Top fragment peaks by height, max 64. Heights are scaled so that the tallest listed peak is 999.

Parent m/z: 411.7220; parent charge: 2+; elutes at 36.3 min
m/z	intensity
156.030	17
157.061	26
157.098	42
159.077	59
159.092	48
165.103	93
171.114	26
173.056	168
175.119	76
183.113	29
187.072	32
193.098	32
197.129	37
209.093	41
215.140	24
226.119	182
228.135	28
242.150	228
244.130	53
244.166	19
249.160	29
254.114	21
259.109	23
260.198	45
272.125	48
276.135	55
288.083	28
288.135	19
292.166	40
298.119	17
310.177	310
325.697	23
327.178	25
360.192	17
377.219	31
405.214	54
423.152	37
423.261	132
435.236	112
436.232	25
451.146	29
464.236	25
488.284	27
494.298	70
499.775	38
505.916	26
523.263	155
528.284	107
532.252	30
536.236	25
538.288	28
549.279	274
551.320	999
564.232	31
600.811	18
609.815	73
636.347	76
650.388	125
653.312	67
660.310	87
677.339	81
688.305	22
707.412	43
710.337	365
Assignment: DGVGALYK
Certainty: 0.99
PTMs: none; Formula: C37H59N9O12; Monoisotopic mass: 821.4283 Da; Precursor error: +1.4 ppm; Intensity explained: 45%; Bonds covered: 6 of 7; Source protein: Mitochondrial substrate carrier protein (CHLRE_16g672650v5, A0A2K3CVN0); Residues: 36-43; Measured neutral mass: 821.429 Da; Residues whose order the peaks leave open: Y7-K8
Fragment assignments:
156.030	17	unassigned
157.061	26	unassigned
157.098	42	unassigned
159.077	59	unassigned
159.092	48	unassigned
165.103	93	unassigned
171.114	26	unassigned
173.056	168	b(2)
175.119	76	unassigned
183.113	29	unassigned
187.072	32	unassigned
193.098	32	unassigned
197.129	37	unassigned
209.093	41	unassigned
215.140	24	unassigned
226.119	182	unassigned
228.135	28	internal-VGA
242.150	228	internal-GAL
244.130	53	a(3)
244.166	19	unassigned
249.160	29	unassigned
254.114	21	b(3)-H2O
259.109	23	unassigned
260.198	45	unassigned
272.125	48	b(3)
276.135	55	unassigned
288.083	28	unassigned
288.135	19	unassigned
292.166	40	y(2)-H2O
298.119	17	unassigned
310.177	310	y(2)
325.697	23	y(6)(2+)
327.178	25	unassigned
360.192	17	unassigned
377.219	31	unassigned
405.214	54	internal-GALY
423.152	37	unassigned
423.261	132	y(3)
435.236	112	unassigned
436.232	25	unassigned
451.146	29	unassigned
464.236	25	unassigned
488.284	27	unassigned
494.298	70	y(4)
499.775	38	unassigned
505.916	26	unassigned
523.263	155	unassigned
528.284	107	unassigned
532.252	30	unassigned
536.236	25	unassigned
538.288	28	unassigned
549.279	274	unassigned
551.320	999	y(5)
564.232	31	unassigned
600.811	18	unassigned
609.815	73	unassigned
636.347	76	unassigned
650.388	125	y(6)
653.312	67	unassigned
660.310	87	unassigned
677.339	81	unassigned
688.305	22	unassigned
707.412	43	y(7)
710.337	365	unassigned

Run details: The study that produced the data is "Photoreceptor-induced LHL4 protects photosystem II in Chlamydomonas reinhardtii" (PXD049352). Material from Chlamydomonas reinhardtii was analysed. The peptides come from proteins digested with trypsin. Spectrometer: Orbitrap Exploris 480.